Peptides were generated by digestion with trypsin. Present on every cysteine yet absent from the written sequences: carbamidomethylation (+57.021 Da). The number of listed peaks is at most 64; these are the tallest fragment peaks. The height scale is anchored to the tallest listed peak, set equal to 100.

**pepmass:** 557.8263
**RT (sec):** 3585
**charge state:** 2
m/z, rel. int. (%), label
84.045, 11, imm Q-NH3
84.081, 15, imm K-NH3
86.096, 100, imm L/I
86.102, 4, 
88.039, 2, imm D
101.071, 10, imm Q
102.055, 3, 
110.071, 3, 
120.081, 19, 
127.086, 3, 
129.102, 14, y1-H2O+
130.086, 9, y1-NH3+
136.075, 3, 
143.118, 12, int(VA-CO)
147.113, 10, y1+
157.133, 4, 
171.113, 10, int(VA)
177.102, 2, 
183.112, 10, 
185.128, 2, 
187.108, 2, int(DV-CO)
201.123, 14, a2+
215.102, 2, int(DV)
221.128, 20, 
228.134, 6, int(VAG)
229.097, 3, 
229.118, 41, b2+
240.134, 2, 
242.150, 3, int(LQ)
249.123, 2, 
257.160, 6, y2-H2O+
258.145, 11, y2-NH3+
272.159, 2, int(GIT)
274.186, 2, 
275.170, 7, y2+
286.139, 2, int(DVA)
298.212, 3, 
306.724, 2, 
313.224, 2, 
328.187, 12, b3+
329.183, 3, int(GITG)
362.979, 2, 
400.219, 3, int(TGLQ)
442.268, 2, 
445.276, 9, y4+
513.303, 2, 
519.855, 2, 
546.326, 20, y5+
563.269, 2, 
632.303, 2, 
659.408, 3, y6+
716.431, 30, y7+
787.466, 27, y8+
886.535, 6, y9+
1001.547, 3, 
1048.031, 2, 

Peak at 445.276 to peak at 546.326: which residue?
A gap of 101.050 fits threonine (T), residue mass 101.048.

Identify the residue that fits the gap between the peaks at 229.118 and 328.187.
They sit 99.069 apart, and that matches valine (V) (residue mass 99.068).

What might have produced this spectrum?
LDVAGITGLQK
Match probability: 99%
Competing matches: none close

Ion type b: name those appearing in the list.
b2 and b3.

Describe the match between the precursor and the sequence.
The m/z should be 557.8270 in theory, so the error is -1.2 ppm.

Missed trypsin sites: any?
No site was missed.